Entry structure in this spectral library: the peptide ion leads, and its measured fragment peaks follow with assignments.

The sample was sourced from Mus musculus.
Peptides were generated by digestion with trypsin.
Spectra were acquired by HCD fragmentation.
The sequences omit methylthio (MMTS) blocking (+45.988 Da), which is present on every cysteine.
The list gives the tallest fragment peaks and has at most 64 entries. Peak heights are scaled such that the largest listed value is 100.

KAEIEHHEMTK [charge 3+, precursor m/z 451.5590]
102.056	4	immonium E
110.072	70	immonium H
111.777	3	?
118.063	3	?
118.165	3	?
129.102	92	y(1)-18
130.087	30	y(1)-17
131.082	7	?
147.113	28	y(1)
154.466	3	?
155.118	5	?
156.077	14	?
173.079	7	?
201.087	6	internal-AE
207.125	19	?
207.138	100	?
215.139	5	?
230.150	4	y(2)-18
248.161	7	y(2)
267.109	5	internal-EH
272.633	4	?
275.126	4	internal-HH
303.303	42	?
305.943	4	?
323.154	33	y(5)^2
379.201	6	y(3)
391.684	6	y(6)^2
398.238	24	?
411.173	4	?
439.882	4	?
445.884	55	precursor-17^3
446.553	15	?
473.741	4	?
479.226	16	b(8)-17^2
487.738	16	b(8)^2
490.234	6	y(4)-18
508.244	13	y(4)
512.749	15	y(8)^2
548.326	4	?
568.264	21	y(9)-18^2
571.309	5	b(5)
577.270	16	y(9)^2
596.855	16	?
603.783	13	b(10)^2
612.789	54	y(10)^2
645.303	18	y(5)
708.367	7	b(6)
725.818	5	?
747.347	4	?
773.376	4	?
782.362	14	y(6)
911.400	4	y(7)
1369.047	4	?
Estimated confidence: very strong